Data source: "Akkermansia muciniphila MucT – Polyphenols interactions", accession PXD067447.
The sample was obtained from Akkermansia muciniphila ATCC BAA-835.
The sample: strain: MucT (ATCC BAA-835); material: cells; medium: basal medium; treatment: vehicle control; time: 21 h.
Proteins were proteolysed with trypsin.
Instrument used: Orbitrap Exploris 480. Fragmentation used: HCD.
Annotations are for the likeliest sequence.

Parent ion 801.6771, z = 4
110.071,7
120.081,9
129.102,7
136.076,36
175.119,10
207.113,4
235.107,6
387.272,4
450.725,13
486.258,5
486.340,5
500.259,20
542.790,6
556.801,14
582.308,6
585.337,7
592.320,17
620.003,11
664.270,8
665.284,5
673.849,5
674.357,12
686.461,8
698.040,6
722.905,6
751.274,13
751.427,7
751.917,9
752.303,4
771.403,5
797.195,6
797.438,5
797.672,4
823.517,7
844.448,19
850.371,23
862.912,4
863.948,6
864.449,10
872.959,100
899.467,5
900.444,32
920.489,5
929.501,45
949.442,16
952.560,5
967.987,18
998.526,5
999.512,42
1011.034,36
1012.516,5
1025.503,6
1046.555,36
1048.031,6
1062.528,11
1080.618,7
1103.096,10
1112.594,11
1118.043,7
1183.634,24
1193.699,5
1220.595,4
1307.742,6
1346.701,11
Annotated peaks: y16(2+) = 872.959; y17(2+) = 929.501; b9 = 999.512; y19(2+) = 1046.555; y18(2+) = 1011.034; Imm-Y = 136.076; b8 = 900.444; b11 = 1183.634; b9(2+) = 500.259; y15(2+) = 844.448; b11(2+) = 592.320; b10(2+) = 556.801; b8(2+) = 450.725; y18(3+) = 674.357; b12 = 1346.701; b10 = 1112.594; y17(3+) = 620.003; y20(2+) = 1103.096; y16-NH3(2+) = 864.449; y1 = 175.119; b2-NH3(2+) = 120.081; y6 = 686.461; Imm-H = 110.071; y9 = 1080.618; y7 = 823.517; b5 = 585.337; y16-H2O(2+) = 863.948; y12(2+) = 722.905; y16(3+) = 582.308; y19(3+) = 698.040; AY internal = 235.107; y11 = 1307.742; y4 = 486.340; b7 = 771.403; y8 = 952.560; y17-H2O(2+) = 920.489; y10 = 1193.699; b12(2+) = 673.849; AY-CO internal = 207.113; y3 = 387.272
Likeliest peptide: VRLTN(+0.98)GEEVIAYIGGEGHNLQEHSIVLVR (95%)
Modifications: deamidation on N5; Monoisotopic mass: 3202.6735 Da; Precursor mass error: +1.8 ppm; Share of listed intensity explained: 77%; Backbone bonds with an ion: 19 of 28; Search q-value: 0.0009; Observed mass: 3202.679 Da; Residues whose order the peaks leave open: V1-N5, G6-E7, G15-G17, S24-I25, L27-V28